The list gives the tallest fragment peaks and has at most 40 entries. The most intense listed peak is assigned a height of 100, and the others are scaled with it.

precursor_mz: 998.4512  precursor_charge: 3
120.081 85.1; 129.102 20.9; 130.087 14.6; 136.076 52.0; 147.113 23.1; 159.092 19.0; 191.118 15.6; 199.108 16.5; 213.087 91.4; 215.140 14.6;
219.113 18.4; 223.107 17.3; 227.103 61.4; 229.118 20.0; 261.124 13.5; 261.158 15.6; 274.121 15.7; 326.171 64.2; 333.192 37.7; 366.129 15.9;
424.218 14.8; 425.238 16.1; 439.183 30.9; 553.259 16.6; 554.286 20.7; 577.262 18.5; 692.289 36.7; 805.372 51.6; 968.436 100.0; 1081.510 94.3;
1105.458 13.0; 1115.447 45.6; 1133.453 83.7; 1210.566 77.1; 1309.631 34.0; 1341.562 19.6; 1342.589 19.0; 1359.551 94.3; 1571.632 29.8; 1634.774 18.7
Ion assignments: 120.081 imm(F); 129.102 y1-H2O; 130.087 y1-NH3; 136.076 imm(Y); 147.113 y1; 159.092 imm(W); 199.108 PE-CO internal; 213.087 PD internal; 223.107 y3-NH3 2+; 227.103 PE internal; 229.118 DL internal; 326.171 PDL internal; 333.192 y2; 425.238 PDLV internal; 439.183 PEPD internal; 554.286 PDLVE internal; 577.262 y4; 692.289 y5; 805.372 y6; 968.436 y7; 1081.510 y8; 1105.458 a9; 1115.447 b9-H2O; 1133.453 b9; 1210.566 y9; 1309.631 y10; 1359.551 b11; 1571.632 b13
Best hit: EGSDDYRYFPEPDLVELYIDDEWK - very strong, 99%
Modifications: none; Chemical formula: C137H189N29O47; Calculated mass: 2992.3291 Da; Mass error: +0.9 ppm; Share of listed intensity explained: 87%; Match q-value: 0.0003; Taxon: Bacillus subtilis; Order taken from the database: E1-F9, P10-E11, P12-D13, D21-E22

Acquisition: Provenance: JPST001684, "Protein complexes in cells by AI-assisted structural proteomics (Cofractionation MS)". The sample was taken from Bacillus subtilis subsp. subtilis str. 168. Sample conditions: strain: 168. The protease used was trypsin. MS used: Q Exactive.